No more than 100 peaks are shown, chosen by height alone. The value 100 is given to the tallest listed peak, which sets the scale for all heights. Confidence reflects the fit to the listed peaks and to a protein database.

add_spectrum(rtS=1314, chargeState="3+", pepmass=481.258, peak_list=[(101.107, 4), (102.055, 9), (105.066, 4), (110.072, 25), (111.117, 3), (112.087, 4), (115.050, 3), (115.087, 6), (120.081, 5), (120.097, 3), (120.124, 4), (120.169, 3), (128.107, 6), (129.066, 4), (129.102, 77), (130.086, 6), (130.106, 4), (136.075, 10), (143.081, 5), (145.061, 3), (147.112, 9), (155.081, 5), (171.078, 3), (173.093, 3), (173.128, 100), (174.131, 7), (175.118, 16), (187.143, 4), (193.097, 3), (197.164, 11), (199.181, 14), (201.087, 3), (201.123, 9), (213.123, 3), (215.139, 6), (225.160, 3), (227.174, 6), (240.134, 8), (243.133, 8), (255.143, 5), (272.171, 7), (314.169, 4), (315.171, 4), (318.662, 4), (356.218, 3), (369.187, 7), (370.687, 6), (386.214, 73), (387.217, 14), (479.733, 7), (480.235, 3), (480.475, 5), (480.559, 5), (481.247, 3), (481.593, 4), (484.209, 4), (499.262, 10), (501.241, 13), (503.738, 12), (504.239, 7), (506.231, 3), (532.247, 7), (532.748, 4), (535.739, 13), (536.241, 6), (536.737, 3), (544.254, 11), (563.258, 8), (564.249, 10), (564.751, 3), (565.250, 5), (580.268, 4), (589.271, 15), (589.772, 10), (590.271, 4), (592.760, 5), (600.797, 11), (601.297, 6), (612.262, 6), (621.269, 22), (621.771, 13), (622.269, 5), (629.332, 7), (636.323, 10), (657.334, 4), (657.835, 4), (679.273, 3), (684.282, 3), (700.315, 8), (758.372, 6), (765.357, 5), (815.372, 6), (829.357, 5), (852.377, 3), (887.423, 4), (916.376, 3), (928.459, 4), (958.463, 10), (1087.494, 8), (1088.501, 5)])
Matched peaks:
175.118  y1
386.214  y3
501.241  y4
629.332  y5
315.171  y5 2+
758.372  y6
887.423  y7
958.463  y8
1087.494  y9
544.254  y9 2+
600.797  y10 2+
657.334  y11 2+
369.187  y3-NH3
484.209  y4-NH3
370.687  y6-H2O 2+
535.739  y9-NH3 2+
225.160  b2-NH3
101.107  a1
314.169  int. IEA
356.218  int. LIE
102.055  immonium E
112.087  immonium R-NH3
387.217  y3 M+1
536.241  y9-NH3 2+ M+1
601.297  y10 2+ M+1
657.835  y11 2+ M+1
1088.501  y9 M+1
ID: KLIEAEEKDPNR
Confidence: 0.99
PTMs: none
Formula: C61H104N18O22
Monoisotopic mass: 1440.7573 Da
Share of listed intensity explained: 29%
Cleavages seen: 10 of 11
Order taken from the database: P10-N11

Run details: The origin of the sample is Drosophila melanogaster. Proteins were proteolysed with trypsin. Precursors were fragmented using HCD; instrument: Q Exactive.